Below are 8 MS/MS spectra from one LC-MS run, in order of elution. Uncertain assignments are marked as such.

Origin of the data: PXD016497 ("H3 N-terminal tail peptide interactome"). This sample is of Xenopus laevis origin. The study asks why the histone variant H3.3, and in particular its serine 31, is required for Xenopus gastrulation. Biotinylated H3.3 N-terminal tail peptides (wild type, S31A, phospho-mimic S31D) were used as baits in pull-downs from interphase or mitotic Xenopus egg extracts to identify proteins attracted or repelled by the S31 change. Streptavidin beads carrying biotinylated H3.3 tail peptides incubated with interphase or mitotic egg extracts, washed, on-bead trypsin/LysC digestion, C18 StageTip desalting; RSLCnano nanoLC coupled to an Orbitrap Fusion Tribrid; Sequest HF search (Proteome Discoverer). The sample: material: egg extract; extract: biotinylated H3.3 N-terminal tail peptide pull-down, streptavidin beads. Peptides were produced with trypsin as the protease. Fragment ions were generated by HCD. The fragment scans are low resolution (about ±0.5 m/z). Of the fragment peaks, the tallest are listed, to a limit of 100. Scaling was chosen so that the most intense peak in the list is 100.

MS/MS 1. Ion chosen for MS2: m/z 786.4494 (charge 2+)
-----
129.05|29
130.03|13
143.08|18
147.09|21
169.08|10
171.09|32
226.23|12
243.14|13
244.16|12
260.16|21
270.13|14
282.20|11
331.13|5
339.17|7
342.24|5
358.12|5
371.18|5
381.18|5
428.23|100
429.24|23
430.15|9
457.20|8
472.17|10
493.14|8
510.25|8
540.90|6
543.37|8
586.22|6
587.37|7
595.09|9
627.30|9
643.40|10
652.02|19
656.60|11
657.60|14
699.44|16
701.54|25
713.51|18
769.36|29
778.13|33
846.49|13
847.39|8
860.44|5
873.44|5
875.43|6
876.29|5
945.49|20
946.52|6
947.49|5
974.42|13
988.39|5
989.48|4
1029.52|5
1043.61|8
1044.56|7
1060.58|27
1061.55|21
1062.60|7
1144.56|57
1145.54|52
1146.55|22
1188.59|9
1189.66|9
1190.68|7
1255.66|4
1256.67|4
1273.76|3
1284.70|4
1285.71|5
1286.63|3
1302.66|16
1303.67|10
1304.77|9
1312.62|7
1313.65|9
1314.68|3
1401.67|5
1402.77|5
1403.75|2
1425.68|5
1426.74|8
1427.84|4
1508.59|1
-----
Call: AVVNKDVFRDPALK, probability 99%
Mass error: +0.7 ppm; Order not fixed by the main ion series: A1-V2
Peak assignments: 428.23 (y4); 1144.56 (b10); 1145.54 (b10 isotope); 171.09 (b2); 129.05 (y1-H2O); 1060.58 (y9); 701.54 (y12++); 429.24 (y4 isotope); 260.16 (y2); 147.09 (y1); 1061.55 (y9 isotope); 945.49 (y8); 652.02 (y11++); 713.51 (b13++); 143.08 (a2); 1302.66 (y11); 699.44 (y6); 270.13 (b3); 846.49 (y7); 243.14 (y2-NH3); 1303.67 (y11 isotope); 1188.59 (y10); 595.09 (y10++); 1189.66 (y10 isotope); 627.30 (b6); 847.39 (y7 isotope); 1043.61 (y9-NH3); 543.37 (y5); 1312.62 (b12); 1044.56 (y9-NH3 isotope); 946.52 (y8 isotope); 1029.52 (b9); 873.44 (b8); 331.13 (y3); 1425.68 (b13); 1285.71 (y11-NH3); 1402.77 (y12 isotope); 1401.67 (y12); 1286.63 (y11-NH3 isotope)

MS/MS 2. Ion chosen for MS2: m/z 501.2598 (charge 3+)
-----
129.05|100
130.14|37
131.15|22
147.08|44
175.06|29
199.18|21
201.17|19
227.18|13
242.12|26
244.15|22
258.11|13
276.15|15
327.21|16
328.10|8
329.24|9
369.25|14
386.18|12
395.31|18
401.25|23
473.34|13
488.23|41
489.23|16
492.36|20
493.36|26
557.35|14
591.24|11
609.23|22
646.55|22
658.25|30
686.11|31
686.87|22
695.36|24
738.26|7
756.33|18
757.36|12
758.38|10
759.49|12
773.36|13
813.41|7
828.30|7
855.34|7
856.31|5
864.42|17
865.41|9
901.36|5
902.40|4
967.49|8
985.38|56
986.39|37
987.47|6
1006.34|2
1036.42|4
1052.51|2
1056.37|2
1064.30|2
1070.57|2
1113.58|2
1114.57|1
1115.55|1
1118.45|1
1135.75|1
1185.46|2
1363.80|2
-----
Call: IQFKPDDGLSPER, probability 50%; or IQFKPDDGISPER, probability 50%
Peak assignments, taking the likeliest candidate: 985.38 (y9); 488.23 (y4); 986.39 (y9 isotope); 658.25 (y6); 175.06 (y1); 242.12 (b2); 493.36 (y9++); 401.25 (y3); 201.17 (y3++); 756.33 (y7-NH3); 489.23 (y4 isotope); 557.35 (y10++); 773.36 (y7); 591.24 (b11-NH3++ or b11-H2O++); 901.36 (b8); 1113.58 (y10); 1114.57 (y10 isotope)

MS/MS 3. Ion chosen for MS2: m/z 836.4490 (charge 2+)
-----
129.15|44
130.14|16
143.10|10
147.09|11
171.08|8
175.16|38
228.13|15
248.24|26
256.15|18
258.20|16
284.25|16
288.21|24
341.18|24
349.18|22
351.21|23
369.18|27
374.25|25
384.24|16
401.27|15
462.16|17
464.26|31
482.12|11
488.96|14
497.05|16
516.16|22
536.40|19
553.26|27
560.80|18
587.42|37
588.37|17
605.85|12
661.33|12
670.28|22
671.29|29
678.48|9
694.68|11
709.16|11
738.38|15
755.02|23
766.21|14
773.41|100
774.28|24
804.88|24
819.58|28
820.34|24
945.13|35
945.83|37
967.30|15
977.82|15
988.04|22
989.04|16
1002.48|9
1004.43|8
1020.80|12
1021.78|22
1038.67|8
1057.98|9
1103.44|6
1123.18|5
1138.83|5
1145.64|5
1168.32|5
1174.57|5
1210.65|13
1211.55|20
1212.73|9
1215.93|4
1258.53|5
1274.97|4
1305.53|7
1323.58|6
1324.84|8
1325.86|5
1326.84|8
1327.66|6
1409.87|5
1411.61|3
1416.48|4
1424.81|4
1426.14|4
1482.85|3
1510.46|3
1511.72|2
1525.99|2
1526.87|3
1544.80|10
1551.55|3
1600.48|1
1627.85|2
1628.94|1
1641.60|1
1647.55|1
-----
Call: GLRETLPAEQDLTTK, probability 90%
Mass error: -0.3 ppm; Taxon: Xenopus laevis; Order not fixed by the main ion series: G1-L2, R3-L6, A8-E9, Q10-D11
Peak assignments: 129.15 (y1-H2O); 248.24 (y2); 349.18 (y3); 670.28 (b6); 462.16 (y4); 384.24 (b7++); 967.30 (b9); 1210.65 (b11); 605.85 (b11++); 147.09 (y1); 143.10 (a2); 1002.48 (y9); 171.08 (b2); 1305.53 (b12-H2O); 1323.58 (b12); 1424.81 (b13); 1525.99 (b14)

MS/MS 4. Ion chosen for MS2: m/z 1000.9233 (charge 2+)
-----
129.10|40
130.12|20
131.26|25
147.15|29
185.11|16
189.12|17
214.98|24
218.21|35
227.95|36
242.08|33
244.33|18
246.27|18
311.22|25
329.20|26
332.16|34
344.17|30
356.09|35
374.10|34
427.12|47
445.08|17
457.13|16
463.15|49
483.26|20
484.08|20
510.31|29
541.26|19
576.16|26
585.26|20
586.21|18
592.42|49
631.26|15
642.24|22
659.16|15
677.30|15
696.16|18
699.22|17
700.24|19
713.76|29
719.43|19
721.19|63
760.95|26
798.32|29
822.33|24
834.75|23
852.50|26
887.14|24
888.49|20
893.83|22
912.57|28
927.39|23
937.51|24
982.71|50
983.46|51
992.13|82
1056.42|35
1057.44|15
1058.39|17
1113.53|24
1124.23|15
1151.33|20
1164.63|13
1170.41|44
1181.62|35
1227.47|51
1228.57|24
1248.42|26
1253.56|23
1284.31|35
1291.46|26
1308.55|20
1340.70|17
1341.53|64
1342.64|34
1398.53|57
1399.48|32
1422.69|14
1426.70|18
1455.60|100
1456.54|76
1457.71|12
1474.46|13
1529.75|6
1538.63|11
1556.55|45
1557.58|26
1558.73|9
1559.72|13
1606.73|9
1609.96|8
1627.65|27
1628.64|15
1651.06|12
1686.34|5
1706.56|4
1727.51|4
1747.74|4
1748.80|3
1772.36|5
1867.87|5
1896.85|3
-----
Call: TSGGAATGGGGGGGGFMEEMNAK, probability 99%
Mass error: -2.2 ppm; Order not fixed by the main ion series: T1-S2, G3-A5, G15-M17, N21-A22
Peak assignments: 1455.60 (y16); 992.13 (p-H2O++); 1456.54 (y16 isotope); 1341.53 (y14); 721.19 (y6); 1398.53 (y15); 1227.47 (y12); 463.15 (y4); 592.42 (y5); 427.12 (b6-H2O); 1556.55 (y17); 1170.41 (y11); 129.10 (y1-H2O); 1284.31 (y13); 218.21 (y2 or a3); 356.09 (b5-H2O); 1056.42 (y9); 374.10 (b5); 1342.64 (y14 isotope); 332.16 (y3); 1399.48 (y15 isotope); 147.15 (y1); 1627.65 (y18); 1557.58 (y17 isotope); 1113.53 (y10); 1228.57 (y12 isotope); 927.39 (b14-H2O); 642.24 (b9-H2O); 585.26 (b8-H2O); 700.24 (y15++ or b10-NH3); 719.43 (y16-H2O++); 445.08 (b6); 189.12 (b2); 699.22 (b10-H2O); 1057.44 (y9 isotope); 1628.64 (y18 isotope); 1538.63 (b19 or y17-H2O)

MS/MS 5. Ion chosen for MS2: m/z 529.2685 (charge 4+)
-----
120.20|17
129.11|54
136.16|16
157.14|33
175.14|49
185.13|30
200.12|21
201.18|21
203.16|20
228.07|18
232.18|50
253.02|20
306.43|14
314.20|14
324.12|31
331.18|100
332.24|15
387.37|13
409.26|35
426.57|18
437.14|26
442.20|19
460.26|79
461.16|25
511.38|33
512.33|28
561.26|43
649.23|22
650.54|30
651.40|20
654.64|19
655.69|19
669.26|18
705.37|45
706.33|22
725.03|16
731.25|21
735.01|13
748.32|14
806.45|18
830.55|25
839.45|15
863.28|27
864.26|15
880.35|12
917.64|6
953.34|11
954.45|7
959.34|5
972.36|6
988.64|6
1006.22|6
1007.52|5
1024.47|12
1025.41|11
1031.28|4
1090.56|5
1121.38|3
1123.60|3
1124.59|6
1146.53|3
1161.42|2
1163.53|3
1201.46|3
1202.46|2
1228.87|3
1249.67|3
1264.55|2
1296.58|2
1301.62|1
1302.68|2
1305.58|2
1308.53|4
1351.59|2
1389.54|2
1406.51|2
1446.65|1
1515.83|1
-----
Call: LADHPDVDKVAFTGSTEVGR, probability 99%
Mass error: +0.4 ppm; Order not fixed by the main ion series: L1-A2, D3-H4, P5-D6, G14-S15
Peak assignments: 331.18 (y3); 460.26 (y4); 232.18 (y2); 175.14 (y1); 705.37 (y7); 561.26 (y5); 157.14 (a2 or y1-H2O); 185.13 (b2); 863.28 (b8); 437.14 (b4 or b12+++); 461.16 (y4 isotope); 830.55 (y16-H2O++); 706.33 (y7 isotope); 649.23 (b6); 442.20 (y4-H2O); 654.64 (b12++); 806.45 (y8); 120.20 (Imm-F); 725.03 (b14-H2O++ or y14-NH3++); 864.26 (b8 isotope); 839.45 (y16++); 314.20 (y3-NH3); 748.32 (b7); 1024.47 (y10); 953.34 (y9); 954.45 (y9 isotope); 1090.56 (b10); 1007.52 (y10-NH3); 1308.53 (b12); 1123.60 (y11)

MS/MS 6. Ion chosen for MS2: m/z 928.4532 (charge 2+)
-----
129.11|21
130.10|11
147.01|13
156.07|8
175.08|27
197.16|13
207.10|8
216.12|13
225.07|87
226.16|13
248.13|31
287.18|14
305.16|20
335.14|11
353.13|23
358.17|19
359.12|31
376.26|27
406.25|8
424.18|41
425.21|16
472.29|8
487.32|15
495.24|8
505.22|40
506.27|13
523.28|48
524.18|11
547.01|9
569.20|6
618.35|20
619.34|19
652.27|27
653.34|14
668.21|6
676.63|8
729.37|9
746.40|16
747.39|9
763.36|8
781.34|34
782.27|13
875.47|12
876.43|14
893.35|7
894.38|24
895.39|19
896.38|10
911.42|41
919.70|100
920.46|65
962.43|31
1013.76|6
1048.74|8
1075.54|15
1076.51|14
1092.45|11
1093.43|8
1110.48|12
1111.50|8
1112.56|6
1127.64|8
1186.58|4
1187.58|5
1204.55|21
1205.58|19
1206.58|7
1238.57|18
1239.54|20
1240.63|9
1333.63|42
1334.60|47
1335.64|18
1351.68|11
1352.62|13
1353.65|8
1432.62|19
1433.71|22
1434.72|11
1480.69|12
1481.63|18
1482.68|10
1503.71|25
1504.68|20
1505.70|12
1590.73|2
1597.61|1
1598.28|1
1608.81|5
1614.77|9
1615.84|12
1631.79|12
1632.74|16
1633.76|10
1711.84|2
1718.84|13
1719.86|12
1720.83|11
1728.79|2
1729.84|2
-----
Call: HSQAVEELSEQLEQTK, probability 99%
Mass error: -2.2 ppm; Order not fixed by the main ion series: none
Peak assignments: 919.70 (p-H2O++); 225.07 (b2); 523.28 (b5); 1334.60 (b12-NH3); 1333.63 (y11); 424.18 (b4); 505.22 (y4); 781.34 (b7); 962.43 (y8); 248.13 (y2); 376.26 (y3); 652.27 (b6); 1503.71 (y13); 894.38 (b8); 353.13 (b3); 1204.55 (y10); 129.11 (y1-H2O); 618.35 (y5); 1504.68 (y13 isotope); 1432.62 (y12); 1205.58 (y10 isotope); 358.17 (y3-H2O); 1238.57 (b11); 1335.64 (b12-NH3 isotope); 746.40 (y6); 425.21 (b4 isotope); 1075.54 (y9); 487.32 (y4-H2O); 653.34 (b6 isotope); 876.43 (b8-H2O); 197.16 (a2); 1718.84 (y15); 782.27 (b7 isotope); 147.01 (y1); 1110.48 (b10); 1719.86 (y15 isotope); 1631.79 (y14); 875.47 (y7); 1480.69 (b13); 524.18 (b5 isotope); 1351.68 (b12); 335.14 (b3-H2O); 1092.45 (b10-H2O); 747.39 (y6 isotope); 1614.77 (y14-NH3); 729.37 (y6-NH3); 763.36 (b7-H2O); 495.24 (a5); 207.10 (b2-H2O); 406.25 (b4-H2O); 1111.50 (b10 isotope); 1187.58 (y10-NH3); 1608.81 (b14); 1186.58 (y10-H2O); 1590.73 (b14-H2O)

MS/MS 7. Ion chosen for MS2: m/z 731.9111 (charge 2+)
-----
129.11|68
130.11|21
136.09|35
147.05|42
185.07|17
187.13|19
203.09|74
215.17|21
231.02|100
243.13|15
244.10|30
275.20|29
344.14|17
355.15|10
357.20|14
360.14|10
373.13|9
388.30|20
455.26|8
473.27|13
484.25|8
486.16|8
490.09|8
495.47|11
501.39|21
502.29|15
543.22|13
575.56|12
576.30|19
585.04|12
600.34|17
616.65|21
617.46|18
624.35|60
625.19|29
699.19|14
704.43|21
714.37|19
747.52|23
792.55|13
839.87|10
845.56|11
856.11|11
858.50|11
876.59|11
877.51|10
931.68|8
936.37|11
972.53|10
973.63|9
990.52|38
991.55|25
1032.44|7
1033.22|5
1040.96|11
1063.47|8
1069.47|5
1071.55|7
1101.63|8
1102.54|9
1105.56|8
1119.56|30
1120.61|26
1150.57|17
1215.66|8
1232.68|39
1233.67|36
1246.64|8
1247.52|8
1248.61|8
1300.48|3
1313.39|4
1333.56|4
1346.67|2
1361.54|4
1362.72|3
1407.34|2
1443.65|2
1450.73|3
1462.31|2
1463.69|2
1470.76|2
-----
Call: TELENEFVLLKK, probability 99%
Mass error: -0.2 ppm; Order not fixed by the main ion series: T1-E2
Peak assignments: 231.02 (b2); 203.09 (a2); 129.11 (y1-H2O); 147.05 (y1); 1232.68 (y10); 990.52 (y8); 1233.67 (y10 isotope); 1119.56 (y9); 275.20 (y2); 1120.61 (y9 isotope); 991.55 (y8 isotope); 747.52 (y6); 501.39 (y4); 388.30 (y3); 600.34 (y5); 344.14 (b3); 699.19 (b6-NH3); 473.27 (b4); 876.59 (y7); 858.50 (y7-H2O); 972.53 (y8-H2O); 1102.54 (y9-NH3); 455.26 (b4-H2O); 1215.66 (y10-NH3); 484.25 (y4-NH3); 1101.63 (y9-H2O)

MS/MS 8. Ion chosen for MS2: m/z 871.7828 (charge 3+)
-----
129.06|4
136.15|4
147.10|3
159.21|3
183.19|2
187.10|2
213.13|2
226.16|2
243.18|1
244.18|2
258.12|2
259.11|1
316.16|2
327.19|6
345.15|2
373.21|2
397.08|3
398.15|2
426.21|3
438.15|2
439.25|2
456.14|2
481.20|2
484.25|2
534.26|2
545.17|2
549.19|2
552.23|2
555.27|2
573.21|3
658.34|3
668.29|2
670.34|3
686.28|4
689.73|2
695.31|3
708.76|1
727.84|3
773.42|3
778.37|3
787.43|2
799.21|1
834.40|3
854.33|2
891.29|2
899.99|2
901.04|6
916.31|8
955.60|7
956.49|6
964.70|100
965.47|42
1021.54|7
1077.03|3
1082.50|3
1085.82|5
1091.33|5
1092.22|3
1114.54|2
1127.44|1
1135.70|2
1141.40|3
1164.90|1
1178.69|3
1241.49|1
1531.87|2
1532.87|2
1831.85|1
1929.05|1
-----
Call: TGVSVEIPPSDSSSETVILRGEPEK, probability 90%
Mass error: +3.2 ppm; Order not fixed by the main ion series: T1-G2, P8-D11, S12-E22, P23-E24
Peak assignments: 964.70 (y18++); 955.60 (y18-H2O++); 327.19 (b4-H2O); 1085.82 (y20++); 129.06 (y1-H2O); 686.28 (b7); 573.21 (b6); 147.10 (y1); 658.34 (a7); 778.37 (b16-H2O++); 426.21 (b5-H2O); 159.21 (b2); 727.84 (b15-H2O++); 1082.50 (b11); 670.34 (y12-H2O++); 1178.69 (y22++); 187.10 (y3++); 345.15 (b4)